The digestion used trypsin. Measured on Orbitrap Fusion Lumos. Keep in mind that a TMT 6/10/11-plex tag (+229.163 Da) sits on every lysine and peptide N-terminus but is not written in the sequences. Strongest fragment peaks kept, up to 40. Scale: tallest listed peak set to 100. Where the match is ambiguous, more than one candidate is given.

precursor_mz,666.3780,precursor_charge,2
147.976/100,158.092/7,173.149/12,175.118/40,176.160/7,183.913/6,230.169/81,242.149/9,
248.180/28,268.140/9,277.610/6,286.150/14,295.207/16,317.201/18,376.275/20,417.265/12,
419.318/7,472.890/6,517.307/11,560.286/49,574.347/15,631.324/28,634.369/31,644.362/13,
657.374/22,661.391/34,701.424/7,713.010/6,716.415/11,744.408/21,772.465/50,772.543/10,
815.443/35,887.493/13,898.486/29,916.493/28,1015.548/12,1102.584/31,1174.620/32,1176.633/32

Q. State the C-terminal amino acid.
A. Arginine, i.e. R.

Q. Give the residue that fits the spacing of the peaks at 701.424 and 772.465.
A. Subtraction gives 71.041, which matches the residue mass of alanine (A) (71.037).

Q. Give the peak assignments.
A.
175.118 y1 +R
517.307 y4 +TIQ
701.424 y6 +LA
772.465 y7 +A
887.493 y8 +D
1015.548 y9 +Q
317.201 b1 +S
560.286 b3 +QD
631.324 b4 +A
744.408 b5 +L
815.443 b6 +A
916.493 b7 +T
158.092 y1-NH3
286.150 y2-NH3
898.486 b7-H2O
417.265 a2
716.415 a5
657.374 precursor-H2O^2
242.149 int(IQ)
230.169 whole tag

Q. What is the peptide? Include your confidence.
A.
1. SQDALATIQR | confident, 99%

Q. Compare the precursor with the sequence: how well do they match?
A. The mass error is +0.5 ppm, as the calculated m/z is 666.3777.

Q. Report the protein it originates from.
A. Nuclear mitotic apparatus protein 1 (NUMA1, A0A8I3N6X9), residues 1180 to 1189.